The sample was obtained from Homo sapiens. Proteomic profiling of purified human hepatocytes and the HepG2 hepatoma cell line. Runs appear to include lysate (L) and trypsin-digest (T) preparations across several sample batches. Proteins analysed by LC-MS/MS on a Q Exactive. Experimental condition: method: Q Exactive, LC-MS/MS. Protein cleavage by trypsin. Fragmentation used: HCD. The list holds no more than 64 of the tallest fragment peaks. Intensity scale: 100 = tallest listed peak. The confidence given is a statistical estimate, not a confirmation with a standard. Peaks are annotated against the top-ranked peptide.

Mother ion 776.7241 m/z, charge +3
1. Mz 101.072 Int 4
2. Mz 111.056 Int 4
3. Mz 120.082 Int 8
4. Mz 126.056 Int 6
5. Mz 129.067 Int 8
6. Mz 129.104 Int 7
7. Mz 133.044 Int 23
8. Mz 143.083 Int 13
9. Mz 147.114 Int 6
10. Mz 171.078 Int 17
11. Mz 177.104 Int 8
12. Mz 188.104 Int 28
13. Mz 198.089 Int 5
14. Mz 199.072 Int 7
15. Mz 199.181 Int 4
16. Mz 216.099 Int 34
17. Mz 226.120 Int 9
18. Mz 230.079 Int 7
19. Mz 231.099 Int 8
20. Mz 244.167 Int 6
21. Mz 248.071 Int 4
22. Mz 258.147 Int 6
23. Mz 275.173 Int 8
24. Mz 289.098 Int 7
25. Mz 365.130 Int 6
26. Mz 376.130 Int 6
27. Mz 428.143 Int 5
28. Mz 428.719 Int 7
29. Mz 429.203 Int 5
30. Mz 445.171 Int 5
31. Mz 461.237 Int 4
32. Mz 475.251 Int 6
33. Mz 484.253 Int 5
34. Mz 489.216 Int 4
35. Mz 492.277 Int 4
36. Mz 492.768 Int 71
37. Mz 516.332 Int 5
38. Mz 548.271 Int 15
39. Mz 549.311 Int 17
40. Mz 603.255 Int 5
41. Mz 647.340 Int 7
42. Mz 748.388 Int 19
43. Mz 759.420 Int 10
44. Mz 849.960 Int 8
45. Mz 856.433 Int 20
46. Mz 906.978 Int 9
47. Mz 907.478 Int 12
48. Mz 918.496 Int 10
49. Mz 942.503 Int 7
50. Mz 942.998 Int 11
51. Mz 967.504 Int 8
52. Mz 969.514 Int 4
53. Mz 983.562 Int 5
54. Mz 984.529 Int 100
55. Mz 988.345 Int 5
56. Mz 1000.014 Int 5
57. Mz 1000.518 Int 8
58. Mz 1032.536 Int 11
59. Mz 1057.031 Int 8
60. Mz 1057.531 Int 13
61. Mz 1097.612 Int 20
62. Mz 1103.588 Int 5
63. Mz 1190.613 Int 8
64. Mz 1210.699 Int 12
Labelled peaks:
mz,ion
147.114,y1 +K
516.332,y4 +VNR
759.420,y6 +NQ[Deamidated]
984.529,y8 +PQ
492.768,y8++
1097.612,y9 +I
549.311,y9++
1210.699,y10 +I
849.960,y14++
906.978,y15++ +N
942.503,y16++ +A
1000.014,y17++ +D
1057.031,y18++ +N
216.099,b2 +NT
445.171,b4 +ND
129.104,y1-H2O
967.504,y8-NH3
484.253,y8-NH3++
198.089,b2-H2O
199.072,b2-NH3
428.143,b4-NH3
988.345,b9-NH3
188.104,a2
226.120,internal PQ
230.079,internal ND
248.071,internal SC[Carbamidomethyl]
289.098,internal C[Carbamidomethyl]Q
376.130,internal SC[Carbamidomethyl]Q
489.216,internal SC[Carbamidomethyl]QI
101.072,imm. Q
133.044,imm. C(cam)
907.478,y15++ iso1
942.998,y16++ iso1
1000.518,y17++ iso1
1057.531,y18++ iso1
Call: NTNDANSC[Carbamidomethyl]QIIIPQNQ[Deamidated]VNRK (confidence 50%); NTNDANSC[Carbamidomethyl]QIIIPQN[Deamidated]QVNRK (confidence 45%)
The fragments leave the site open.
Precursor neutral mass: 2327.150 Da